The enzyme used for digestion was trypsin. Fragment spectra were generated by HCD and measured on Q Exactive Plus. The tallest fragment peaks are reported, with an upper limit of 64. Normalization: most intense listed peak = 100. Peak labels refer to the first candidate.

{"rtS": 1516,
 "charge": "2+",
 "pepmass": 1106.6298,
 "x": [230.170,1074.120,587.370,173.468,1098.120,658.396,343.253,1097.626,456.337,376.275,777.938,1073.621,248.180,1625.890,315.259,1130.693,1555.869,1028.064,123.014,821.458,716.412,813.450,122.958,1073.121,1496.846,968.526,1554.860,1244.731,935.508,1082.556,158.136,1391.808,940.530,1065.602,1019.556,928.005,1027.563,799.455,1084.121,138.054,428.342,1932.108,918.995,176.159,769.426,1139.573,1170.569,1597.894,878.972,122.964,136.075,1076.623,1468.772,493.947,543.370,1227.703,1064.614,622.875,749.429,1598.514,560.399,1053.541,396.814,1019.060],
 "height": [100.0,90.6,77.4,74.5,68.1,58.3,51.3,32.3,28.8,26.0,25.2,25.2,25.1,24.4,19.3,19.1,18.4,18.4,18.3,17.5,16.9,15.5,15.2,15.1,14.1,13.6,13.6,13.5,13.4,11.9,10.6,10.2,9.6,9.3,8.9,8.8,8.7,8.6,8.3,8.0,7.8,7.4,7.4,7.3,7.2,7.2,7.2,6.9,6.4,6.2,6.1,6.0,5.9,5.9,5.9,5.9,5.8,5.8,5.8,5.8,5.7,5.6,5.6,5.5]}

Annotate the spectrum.
376.275 y1, 587.370 y3, 716.412 y4, 1130.693 y6, 1244.731 y7, 622.875 y7(2+), 1391.808 y8, 1554.860 y9, 777.938 y9(2+), 878.972 y11(2+), 935.508 y12(2+), 343.253 b1, 456.337 b2, 543.370 b3, 658.396 b4, 821.458 b5, 968.526 b6, 1496.846 b9, 1625.890 b10, 813.450 b10(2+), 918.995 b12(2+), 1227.703 y7-NH3, 769.426 y9-NH3(2+), 315.259 a1, 428.342 a2, 940.530 a6, 1597.894 a10, 1097.626 precursor-H2O(2+), 1098.120 precursor-NH3(2+), 136.075 immonium Y, 230.170 whole tag, 1555.869 y9 isotope

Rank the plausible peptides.
(+229.16)-LISDYFNGK(+229.16)EPNK(+229.16)
How sure: near certain, 99%
Runners-up: none found